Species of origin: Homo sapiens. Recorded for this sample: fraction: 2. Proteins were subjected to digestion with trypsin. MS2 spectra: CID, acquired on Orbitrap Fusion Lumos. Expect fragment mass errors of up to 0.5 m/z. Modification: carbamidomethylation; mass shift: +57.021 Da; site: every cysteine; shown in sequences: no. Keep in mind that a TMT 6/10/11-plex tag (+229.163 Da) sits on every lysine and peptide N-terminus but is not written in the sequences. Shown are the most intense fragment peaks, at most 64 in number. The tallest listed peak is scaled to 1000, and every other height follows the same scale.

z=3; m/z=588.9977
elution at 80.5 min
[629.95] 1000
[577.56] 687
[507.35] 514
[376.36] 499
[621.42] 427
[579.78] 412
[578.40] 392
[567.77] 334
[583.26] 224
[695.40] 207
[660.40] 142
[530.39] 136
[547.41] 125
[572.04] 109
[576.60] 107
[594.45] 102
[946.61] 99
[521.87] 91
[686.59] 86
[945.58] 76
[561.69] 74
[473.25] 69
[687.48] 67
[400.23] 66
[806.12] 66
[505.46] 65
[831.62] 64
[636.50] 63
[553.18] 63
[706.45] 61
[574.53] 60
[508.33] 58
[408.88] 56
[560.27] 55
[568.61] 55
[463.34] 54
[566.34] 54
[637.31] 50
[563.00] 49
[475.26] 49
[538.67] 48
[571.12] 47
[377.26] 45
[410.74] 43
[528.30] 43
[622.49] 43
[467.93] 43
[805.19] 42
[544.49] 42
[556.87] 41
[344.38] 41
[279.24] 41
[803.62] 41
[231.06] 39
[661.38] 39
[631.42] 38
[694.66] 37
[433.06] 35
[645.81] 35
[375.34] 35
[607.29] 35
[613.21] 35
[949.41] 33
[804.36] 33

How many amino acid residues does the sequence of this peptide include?
A total of 12 residues.

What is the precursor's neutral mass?
Neutral mass: 1763.971 Da; formula: (m/z − 1.00728) × 3.

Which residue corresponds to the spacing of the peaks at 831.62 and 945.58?
Taking the difference yields 113.96, in agreement with asparagine (N), residue mass 114.04.

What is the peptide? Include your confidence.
{"GIFLGNNNQAMK": "99%"}

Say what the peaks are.
y1 376.36
y1 iso1 377.26
b2 400.23
y6^2 467.93
y2 507.35
y2 iso1 508.33
b8^2 530.39
b3 547.41
y3 578.40
prec-H2O^3 583.26
b9^2 594.45
b10^2 629.95
b4 660.40
b4 iso1 661.38
b11-H2O^2 686.59
b11^2 695.40
y4 706.45
b6 831.62
b7 945.58

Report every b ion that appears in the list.
b2, b3, b4, b6, b7, b8, b9, b10 and b11.

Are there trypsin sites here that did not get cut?
None.

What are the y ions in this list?
y1, y2, y3, y4 and y6.

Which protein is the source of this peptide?
Dedicator of cytokinesis protein 4 (DOCK4, Q8N1I0), residues 550 to 561.